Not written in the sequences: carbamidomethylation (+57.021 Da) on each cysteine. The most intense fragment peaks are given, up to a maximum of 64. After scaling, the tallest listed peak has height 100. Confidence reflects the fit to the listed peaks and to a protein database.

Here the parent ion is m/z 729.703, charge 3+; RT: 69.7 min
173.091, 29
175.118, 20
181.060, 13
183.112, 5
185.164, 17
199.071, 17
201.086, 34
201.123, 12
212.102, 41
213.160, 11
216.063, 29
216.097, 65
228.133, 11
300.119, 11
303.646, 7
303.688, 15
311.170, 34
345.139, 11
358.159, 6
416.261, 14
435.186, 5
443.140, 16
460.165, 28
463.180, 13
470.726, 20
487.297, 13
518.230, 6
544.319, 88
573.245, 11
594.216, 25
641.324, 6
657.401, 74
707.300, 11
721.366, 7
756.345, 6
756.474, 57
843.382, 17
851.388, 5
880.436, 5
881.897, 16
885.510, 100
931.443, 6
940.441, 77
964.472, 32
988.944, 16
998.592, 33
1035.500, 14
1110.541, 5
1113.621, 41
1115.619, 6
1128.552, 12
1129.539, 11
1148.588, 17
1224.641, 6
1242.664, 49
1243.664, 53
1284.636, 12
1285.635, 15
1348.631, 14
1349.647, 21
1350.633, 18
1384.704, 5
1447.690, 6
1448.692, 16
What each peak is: 641.32 (y5+), 756.35 (y6+), 843.38 (y7+), 940.44 (y8+), 470.73 (y8++), 1110.54 (y10+), 964.47 (b9+), 1148.59 (b11+)
Likeliest peptide: IKQGGTTYDIAVPSDYMISK
Conf.: 90%
Modified residues: none; Calculated mass: 2186.0929 Da; Bond coverage: 7 of 19; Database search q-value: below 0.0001; Protein: ABC transporter substrate-binding protein (IGS65_003335, A0AAX1K506); Position in protein: 78-97; Order not fixed by the main ion series: I1-D9, Y16-K20

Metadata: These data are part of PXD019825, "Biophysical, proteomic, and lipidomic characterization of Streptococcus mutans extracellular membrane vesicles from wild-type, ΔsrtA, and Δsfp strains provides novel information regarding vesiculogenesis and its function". The sample analysed here came from Streptococcus mutans serotype C. Sample conditions: material: cytoplasmic membrane; medium: Terleckyj defined medium; genotype: wild type. Proteins were subjected to digestion with trypsin. Note that the instrument was Q Exactive HF.